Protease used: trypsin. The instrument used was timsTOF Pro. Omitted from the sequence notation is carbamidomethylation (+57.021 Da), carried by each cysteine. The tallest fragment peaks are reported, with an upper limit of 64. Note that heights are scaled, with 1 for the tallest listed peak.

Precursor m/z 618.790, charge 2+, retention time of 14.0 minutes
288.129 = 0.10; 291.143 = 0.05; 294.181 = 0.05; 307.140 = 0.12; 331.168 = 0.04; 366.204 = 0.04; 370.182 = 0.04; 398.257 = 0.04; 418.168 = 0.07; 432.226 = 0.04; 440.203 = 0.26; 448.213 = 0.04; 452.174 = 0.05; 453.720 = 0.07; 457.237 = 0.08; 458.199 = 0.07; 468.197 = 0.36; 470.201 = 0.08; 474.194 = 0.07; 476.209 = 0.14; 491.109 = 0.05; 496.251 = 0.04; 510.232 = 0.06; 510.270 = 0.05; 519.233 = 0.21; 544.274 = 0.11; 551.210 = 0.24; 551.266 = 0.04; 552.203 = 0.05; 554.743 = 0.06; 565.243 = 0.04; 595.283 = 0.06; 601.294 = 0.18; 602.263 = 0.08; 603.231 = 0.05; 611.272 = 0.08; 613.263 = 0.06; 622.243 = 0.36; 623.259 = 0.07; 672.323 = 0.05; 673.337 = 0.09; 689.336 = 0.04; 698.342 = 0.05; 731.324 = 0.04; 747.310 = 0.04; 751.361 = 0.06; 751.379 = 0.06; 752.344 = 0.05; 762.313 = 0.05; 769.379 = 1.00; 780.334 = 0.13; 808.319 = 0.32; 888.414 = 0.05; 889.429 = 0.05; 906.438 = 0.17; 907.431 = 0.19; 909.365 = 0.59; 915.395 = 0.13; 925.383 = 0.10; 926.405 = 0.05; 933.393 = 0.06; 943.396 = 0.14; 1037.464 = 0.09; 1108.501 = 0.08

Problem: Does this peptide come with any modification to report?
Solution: Negative.

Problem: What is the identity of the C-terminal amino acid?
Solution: Lysine (K).

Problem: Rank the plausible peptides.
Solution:
1) GCLHPAGSYFK - confident

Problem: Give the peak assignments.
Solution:
294.18	y2+
440.20	a4+
453.72	y8++
457.24	y3+
468.20	b4+
476.21	PAGSY internal
510.27	y9++
544.27	y4+
565.24	b5+
601.29	y5+
672.32	y6+
751.38	y7-H2O+
752.34	y7-NH3+
762.31	b8-H2O+
769.38	y7+
780.33	b8+
888.41	y8-H2O+
889.43	y8-NH3+
906.44	y8+
925.38	b9-H2O+
943.40	b9+

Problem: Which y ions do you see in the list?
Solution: y2, y3, y4, y5, y6, y7, y8 and y9.